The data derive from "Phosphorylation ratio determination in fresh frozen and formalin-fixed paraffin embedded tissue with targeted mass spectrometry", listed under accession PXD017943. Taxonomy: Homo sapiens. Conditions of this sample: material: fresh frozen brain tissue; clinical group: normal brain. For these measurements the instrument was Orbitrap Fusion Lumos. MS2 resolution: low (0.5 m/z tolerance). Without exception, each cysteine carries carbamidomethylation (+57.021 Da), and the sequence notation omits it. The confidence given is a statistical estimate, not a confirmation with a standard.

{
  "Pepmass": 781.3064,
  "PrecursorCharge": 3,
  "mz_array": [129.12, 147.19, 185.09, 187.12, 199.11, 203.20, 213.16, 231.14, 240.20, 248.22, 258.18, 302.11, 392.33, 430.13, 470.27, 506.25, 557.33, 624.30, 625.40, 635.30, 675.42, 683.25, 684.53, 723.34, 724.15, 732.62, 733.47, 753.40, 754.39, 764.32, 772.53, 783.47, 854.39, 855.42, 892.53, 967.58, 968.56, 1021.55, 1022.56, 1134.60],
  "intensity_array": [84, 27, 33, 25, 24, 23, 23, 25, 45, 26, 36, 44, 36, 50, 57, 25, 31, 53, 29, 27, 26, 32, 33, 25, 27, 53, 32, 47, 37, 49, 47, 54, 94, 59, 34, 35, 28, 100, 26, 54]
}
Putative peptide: no peptide assigned
Measured neutral mass: 2340.897 Da